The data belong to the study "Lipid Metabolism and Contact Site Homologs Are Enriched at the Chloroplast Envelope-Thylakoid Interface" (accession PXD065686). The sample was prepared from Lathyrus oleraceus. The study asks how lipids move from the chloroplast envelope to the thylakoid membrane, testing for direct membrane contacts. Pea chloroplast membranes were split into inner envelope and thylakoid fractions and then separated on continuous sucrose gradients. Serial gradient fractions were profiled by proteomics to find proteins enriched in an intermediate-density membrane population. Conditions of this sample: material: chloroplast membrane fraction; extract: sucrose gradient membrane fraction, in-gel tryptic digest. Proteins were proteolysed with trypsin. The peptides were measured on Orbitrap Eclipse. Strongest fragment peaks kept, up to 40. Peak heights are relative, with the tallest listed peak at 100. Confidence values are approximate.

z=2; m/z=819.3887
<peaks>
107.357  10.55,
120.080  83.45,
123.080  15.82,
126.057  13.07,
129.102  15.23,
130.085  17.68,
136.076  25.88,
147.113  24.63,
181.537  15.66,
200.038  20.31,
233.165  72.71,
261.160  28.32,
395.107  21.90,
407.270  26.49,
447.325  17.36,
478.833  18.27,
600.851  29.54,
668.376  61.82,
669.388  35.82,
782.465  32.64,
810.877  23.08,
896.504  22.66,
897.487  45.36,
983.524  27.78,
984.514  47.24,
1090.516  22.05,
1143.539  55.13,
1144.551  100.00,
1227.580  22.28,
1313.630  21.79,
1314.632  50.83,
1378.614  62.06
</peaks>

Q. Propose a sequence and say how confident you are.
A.
  IFSM[Oxidation]C[Carbamidomethyl]SDLGGFFLK | 99%

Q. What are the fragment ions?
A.
120.080  imm. F
129.102  y1-H2O
130.085  y1-NH3
147.113  y1
233.165  a2
261.160  b2
395.107  int(SM[Oxidation]C[Carbamidomethyl])
407.270  y3
668.376  y6
810.877  p-NH3^2
896.504  y8
983.524  y9
1143.539  y10

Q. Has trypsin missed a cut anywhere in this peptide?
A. No.

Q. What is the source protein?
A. Protein kinase domain-containing protein (KIW84_041996, A0A9D4XA35, Pisum sativum), residues 72 to 85.

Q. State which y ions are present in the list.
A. y1, y3, y6, y8, y9 and y10.